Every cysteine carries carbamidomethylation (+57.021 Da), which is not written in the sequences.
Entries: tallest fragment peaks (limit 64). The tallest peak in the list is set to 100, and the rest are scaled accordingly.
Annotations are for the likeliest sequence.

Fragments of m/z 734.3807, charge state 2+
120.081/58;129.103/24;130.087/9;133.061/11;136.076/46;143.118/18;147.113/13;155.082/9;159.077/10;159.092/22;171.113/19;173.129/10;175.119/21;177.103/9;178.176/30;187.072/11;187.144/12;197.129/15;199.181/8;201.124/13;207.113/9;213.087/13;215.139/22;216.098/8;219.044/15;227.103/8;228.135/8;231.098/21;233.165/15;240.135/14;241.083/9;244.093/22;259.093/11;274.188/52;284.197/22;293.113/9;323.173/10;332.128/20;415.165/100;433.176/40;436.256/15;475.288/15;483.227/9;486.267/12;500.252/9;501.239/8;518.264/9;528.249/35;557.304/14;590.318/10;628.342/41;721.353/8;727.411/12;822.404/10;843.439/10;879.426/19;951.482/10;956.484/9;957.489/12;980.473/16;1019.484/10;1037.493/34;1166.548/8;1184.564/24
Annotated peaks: F immonium 120.081 | y1-H2O 129.103 | y1-NH3 130.087 | a2 143.118 | y1 147.113 | b2 171.113 | int. GTG 216.098 | b3 284.197 | y4 475.288 | y5 590.318 | b7-H2O 628.342 | y6 721.353 | y7 822.404 | y8 879.426 | y9 980.473 | y10-H2O 1019.484 | y10 1037.493 | y11-H2O 1166.548 | y11 1184.564
Proposed peptide: GLIFGTGTMDSQIK
ID confidence: very high
Could also be: -
Elemental formula: C64H106N16O21S
Bonds covered: 10 of 13
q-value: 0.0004
Measured neutral mass: 1466.747 Da
Termini: one end was not made by the enzyme

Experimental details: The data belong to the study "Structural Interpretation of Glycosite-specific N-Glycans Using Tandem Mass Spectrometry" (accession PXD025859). Recorded for this sample: organism: Mus musculus; material: brain; treatment: sialidase. Enzyme used for proteolysis: trypsin. MS/MS on Orbitrap Fusion Lumos, fragmentation by HCD.